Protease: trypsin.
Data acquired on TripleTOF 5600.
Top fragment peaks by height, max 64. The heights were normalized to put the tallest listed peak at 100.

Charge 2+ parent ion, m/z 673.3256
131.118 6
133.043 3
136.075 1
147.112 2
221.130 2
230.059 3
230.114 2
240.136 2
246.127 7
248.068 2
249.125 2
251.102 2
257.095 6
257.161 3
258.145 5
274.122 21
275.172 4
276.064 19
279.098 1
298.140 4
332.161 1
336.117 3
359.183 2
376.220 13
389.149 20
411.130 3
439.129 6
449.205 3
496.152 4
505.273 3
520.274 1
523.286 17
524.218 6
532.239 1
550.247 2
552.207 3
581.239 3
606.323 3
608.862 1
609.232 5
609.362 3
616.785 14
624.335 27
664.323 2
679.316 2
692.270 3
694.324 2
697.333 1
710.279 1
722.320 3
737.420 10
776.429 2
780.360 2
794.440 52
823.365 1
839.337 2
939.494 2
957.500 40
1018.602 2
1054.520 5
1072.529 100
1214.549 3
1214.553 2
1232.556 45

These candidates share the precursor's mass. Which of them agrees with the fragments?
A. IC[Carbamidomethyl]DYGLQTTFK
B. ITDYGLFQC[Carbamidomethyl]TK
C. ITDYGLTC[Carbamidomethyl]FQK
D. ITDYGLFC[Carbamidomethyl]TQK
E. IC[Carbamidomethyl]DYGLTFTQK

Answer E: IC[Carbamidomethyl]DYGLTFTQK. b and y ions matched to peaks: 13 for A, 4 for B, 5 for C, 6 for D and 17 for E.

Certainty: 99%
Matched peaks: 133.043 C(cam) immonium; 136.075 Y immonium; 147.112 y1; 221.130 internal TF-CO; 230.114 internal TQ; 246.127 a2; 248.068 internal C[Carbamidomethyl]D-CO; 249.125 internal TF; 251.102 internal DY-CO; 257.161 y2-H2O; 258.145 y2-NH3; 274.122 b2; 275.172 y2; 276.064 internal C[Carbamidomethyl]D; 279.098 internal DY; 336.117 internal DYG; 376.220 y3; 389.149 b3; 439.129 internal C[Carbamidomethyl]DY; 449.205 internal DYGL; 496.152 internal C[Carbamidomethyl]DYG; 505.273 y4-H2O; 523.286 y4; 524.218 a4; 552.207 b4; 581.239 a5; 606.323 y5-H2O; 609.232 b5; 616.785 y10²⁺; 624.335 y5; 664.323 p-H2O²⁺; 694.324 a6; 722.320 b6; 737.420 y6; 776.429 y7-H2O; 794.440 y7; 823.365 b7; 939.494 y8-H2O; 957.500 y8; 1054.520 y9-H2O; 1072.529 y9; 1214.553 y10-H2O; 1232.556 y10